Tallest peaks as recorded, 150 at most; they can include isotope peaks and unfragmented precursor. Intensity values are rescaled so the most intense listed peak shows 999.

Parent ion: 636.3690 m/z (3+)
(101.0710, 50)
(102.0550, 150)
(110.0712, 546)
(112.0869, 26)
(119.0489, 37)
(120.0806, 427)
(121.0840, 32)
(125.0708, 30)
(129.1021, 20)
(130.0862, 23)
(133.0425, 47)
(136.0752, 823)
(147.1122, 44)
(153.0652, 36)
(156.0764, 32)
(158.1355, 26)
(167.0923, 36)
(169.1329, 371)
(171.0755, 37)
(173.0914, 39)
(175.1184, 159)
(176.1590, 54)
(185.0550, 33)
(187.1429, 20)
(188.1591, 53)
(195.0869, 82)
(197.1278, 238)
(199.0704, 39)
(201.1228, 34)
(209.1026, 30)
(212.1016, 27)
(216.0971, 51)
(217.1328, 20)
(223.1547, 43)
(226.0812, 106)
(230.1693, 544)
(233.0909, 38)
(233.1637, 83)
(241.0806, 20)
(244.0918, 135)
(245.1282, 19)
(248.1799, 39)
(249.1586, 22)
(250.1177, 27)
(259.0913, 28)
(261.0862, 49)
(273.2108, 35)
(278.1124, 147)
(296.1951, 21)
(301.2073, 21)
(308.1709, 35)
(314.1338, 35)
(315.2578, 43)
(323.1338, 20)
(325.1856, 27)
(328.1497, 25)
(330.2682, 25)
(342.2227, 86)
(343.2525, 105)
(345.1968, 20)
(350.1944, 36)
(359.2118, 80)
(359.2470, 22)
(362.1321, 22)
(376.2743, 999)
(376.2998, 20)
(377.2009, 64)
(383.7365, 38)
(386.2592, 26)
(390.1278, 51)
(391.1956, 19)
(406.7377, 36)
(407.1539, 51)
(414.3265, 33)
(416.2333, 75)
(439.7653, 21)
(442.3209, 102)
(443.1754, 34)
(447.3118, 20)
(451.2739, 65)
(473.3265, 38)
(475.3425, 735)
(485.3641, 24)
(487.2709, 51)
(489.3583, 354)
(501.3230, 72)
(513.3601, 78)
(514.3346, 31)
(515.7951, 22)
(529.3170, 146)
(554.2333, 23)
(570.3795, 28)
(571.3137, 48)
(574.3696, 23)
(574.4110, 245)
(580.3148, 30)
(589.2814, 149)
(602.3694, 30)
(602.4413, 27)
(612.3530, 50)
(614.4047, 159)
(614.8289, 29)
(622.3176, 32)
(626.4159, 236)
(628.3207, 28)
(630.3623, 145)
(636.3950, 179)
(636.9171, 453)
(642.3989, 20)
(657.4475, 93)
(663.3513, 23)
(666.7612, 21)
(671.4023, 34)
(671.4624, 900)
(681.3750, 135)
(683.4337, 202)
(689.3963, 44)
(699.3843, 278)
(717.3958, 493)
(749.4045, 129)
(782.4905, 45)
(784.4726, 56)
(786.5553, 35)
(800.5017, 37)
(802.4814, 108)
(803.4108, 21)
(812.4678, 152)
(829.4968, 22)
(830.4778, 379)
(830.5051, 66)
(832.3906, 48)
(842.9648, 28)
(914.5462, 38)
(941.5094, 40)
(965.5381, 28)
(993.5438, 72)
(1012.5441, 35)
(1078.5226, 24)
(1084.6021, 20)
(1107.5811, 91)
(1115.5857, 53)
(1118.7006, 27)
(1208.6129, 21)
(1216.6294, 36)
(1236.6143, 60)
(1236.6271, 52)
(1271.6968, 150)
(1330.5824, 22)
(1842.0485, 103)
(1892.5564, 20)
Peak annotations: E immonium (102.0550); Y immonium (136.0752); internal PV-28 (169.1329); internal PV (197.1278); internal SI (201.1228); internal NE-28 (216.0971); internal NE-18 (226.0812); tag ion (230.1693); internal NE (244.0918); internal YN-28 (250.1177); internal YN (278.1124); internal PVV (296.1951); b1 (359.2118); y1-17 (359.2470); y1 (376.2743); internal IYN (391.1956); internal YNE (407.1539); b2 (416.2333); y2 (475.3425); a3 (501.3230); b3 (529.3170); y3 (574.4110); a4 (602.3694); b4-18 (612.3530); b4 (630.3623); y4 (671.4624); y10-17^2 (681.3750); a5 (689.3963); b5-18 (699.3843); b5 (717.3958); y5-18 (782.4905); y5 (800.5017); a6 (802.4814); b6-18 (812.4678); b6 (830.4778); y6 (914.5462); b7 (993.5438); b8 (1107.5811); b9 (1236.6271)
ID: [+229.1629]-EGLTSIYNEPVVK[+229.1629]
Estimated confidence: 99%
Molecular formula: C81[13C]8H145N17[15N]2O26
Error: +1.8 ppm
Share of listed intensity explained: 54%
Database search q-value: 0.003
Organism: Nematostella vectensis
Residues whose order the peaks leave open: none

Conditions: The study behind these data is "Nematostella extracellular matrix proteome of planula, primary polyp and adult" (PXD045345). Source species: Nematostella vectensis. Recorded for this sample: material: decellularized mesoglea (extracellular matrix). The proteins were cleaved with trypsin. The spectra were recorded on Q Exactive.